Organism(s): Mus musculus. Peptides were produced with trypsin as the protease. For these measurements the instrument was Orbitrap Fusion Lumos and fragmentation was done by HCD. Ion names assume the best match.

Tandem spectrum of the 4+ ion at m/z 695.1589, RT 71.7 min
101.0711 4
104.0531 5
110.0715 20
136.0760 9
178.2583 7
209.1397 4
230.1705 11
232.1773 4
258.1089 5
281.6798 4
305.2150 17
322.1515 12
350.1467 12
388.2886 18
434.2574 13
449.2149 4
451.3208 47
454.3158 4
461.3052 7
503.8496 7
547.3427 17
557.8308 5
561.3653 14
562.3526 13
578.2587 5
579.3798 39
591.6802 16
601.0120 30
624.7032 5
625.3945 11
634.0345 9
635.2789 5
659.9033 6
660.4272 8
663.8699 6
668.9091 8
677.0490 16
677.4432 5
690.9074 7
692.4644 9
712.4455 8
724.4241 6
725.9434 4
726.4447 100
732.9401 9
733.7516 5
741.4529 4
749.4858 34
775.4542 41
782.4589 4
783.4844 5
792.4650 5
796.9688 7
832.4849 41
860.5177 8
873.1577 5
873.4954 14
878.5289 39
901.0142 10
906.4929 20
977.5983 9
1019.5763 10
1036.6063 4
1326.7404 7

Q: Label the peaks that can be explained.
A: y1 at 451.3208, y2 at 579.3798, y3 at 692.4644, y4 at 749.4858, y5 at 878.5289, y6 at 977.5983, y7(2+) at 557.8308, y9 at 1326.7404, y9(2+) at 663.8699, b1 at 434.2574, b2 at 547.3427, b3 at 660.4272, b4 at 775.4542, b5 at 906.4929, b6 at 1019.5763, b7(2+) at 726.4447, b9(2+) at 832.4849, b10(2+) at 901.0142, b10(3+) at 601.0120, b11(3+) at 634.0345, b12(3+) at 677.0490, b14(3+) at 733.7516, y2-H2O at 561.3653, y2-NH3 at 562.3526, y2-NH3(2+) at 281.6798, y5-H2O at 860.5177, p-NH3(4+) at 690.9074, internal-PDH at 350.1467, internal-PDHV at 449.2149, internal-PDHVE at 578.2587, internal-PDHVEG at 635.2789, internal-DMIK(tmtpro) at 792.4650, imm. Q at 101.0711, imm. M at 104.0531, imm. H at 110.0715, cleaved tag at 305.2150

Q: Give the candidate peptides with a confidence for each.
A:
1) (tmtpro)-EIIDMIK(tmtpro)PDHVEGIQK(tmtpro) - very high, 99%

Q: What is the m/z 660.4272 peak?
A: The signal at m/z 660.4272 corresponds to b3, namely the first 3 residues (EII), charge 1+.

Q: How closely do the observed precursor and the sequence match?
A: m/z calculated: 695.1567. Resulting error: +3.1 ppm.

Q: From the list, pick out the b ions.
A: b1, b2, b3, b4, b5, b6, b7, b9, b10, b11, b12 and b14.

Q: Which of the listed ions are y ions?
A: y1, y2, y3, y4, y5, y6, y7 and y9.